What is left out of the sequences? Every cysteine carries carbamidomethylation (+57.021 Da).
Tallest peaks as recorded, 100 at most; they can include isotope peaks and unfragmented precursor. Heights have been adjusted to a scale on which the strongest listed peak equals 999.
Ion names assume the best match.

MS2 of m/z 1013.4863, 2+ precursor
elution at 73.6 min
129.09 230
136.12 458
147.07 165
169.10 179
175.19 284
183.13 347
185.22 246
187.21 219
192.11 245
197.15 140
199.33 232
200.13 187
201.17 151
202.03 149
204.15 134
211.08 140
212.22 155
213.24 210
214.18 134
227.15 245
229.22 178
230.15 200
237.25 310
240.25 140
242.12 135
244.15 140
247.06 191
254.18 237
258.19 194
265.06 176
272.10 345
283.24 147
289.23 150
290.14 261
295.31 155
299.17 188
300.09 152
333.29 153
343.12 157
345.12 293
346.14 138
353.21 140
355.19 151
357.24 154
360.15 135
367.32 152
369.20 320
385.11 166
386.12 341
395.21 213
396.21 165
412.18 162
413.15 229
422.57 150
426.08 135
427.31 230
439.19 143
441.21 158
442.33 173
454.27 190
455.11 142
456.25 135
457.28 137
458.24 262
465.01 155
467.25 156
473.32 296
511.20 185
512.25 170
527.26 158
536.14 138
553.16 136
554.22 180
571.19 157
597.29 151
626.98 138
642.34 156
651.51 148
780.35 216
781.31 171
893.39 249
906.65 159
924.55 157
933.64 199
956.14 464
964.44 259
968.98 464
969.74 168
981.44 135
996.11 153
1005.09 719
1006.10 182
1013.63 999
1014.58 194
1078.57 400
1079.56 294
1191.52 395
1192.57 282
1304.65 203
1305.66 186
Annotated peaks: 175.19: y1 +R, 289.23: y2 +N, 386.12: y3 +P, 473.32: y4 +S, 780.35: y6 +CF, 893.39: y7 +L, 964.44: y8 +A, 1078.57: y9 +N, 1191.52: y10 +I, 1304.65: y11 +I, 265.06: b2 +YT, 247.06: b2-18, 360.15: b3-18, 237.25: a2, 1079.56: y9 13C, 1192.57: y10 13C, 1305.66: y11 13C
Call: YTLDGGDIINALCFSPNR, almost certain
Modified residues: only the fixed ones
Chemical formula: C88H136N24O29S
Error: -2.2 ppm
Share of listed intensity explained: 20%
Backbone bonds with an ion: 11 of 17
Protein match: Small ribosomal subunit protein RACK1 (RACK1, P63244)
Protein's organism: Homo sapiens
Order not fixed by the main ion series: Y1-T2, L3-D7, C13-F14

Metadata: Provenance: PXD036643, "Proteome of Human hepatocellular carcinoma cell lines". Taxon: Homo sapiens. Recorded for this sample: run type: fraction series; strain: HCCLM3; material: cultured cells; health: hepatocellular carcinoma; medium: DMEM with 10% fetal bovine serum; extract: whole-cell lysate tryptic peptides, high-pH reversed-phase fractionated; fraction: 1. enzyme=trypsin. Acquired on Q Exactive HF with HCD. Expect fragment mass errors of up to 0.5 m/z.